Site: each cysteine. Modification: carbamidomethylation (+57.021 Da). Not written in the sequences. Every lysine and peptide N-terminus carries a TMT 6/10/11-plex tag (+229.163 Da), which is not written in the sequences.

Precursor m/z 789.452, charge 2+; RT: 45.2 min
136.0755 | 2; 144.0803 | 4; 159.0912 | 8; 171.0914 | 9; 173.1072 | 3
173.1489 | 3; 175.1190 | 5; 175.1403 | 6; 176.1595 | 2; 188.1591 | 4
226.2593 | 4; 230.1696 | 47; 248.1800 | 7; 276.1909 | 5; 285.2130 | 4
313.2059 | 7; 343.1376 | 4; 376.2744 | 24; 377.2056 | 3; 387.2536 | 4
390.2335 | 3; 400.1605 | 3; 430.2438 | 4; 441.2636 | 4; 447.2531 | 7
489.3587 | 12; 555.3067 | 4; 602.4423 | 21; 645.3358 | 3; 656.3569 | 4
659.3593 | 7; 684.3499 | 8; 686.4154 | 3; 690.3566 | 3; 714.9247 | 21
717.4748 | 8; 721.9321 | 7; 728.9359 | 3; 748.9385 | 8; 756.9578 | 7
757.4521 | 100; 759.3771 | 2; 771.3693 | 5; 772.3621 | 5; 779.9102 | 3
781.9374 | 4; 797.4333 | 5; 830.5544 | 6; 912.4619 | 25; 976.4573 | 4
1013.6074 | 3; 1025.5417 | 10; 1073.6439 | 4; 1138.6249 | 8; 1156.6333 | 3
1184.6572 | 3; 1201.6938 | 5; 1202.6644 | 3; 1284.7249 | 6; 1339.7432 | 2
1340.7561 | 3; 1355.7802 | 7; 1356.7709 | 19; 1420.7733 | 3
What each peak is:
p-CH4SO^2+	757.4521
intact tag	230.1696
b6-CH4SO	912.4619
y1	376.2744
y3	602.4423
y2	489.3587
b7-CH4SO	1025.5417
y4	717.4748
b4-CH4SO	684.3499
b8-CH4SO	1138.6249
y5	830.5544
y8	1201.6938
b5-CH4SO	797.4333
b2-CH4SO	441.2636
y7	1073.6439
b3-CH4SO	555.3067
b6	976.4573
y8-NH3	1184.6572
b1	377.2056
Best match: M[Oxidation]QNELDILK
Match confidence: 99%
Also possible: none found
PTMs: oxidation on M1; Share of listed intensity explained: 57%; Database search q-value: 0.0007

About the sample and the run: Organism(s): Homo sapiens. Conditions of this sample: strain: SaOS-2; material: osteosarcoma cells; tmt mix: MST4 overexpression and empty vector control, three replicates each. Enzyme: trypsin. Mass spectrometer Orbitrap Fusion, fragmentation HCD.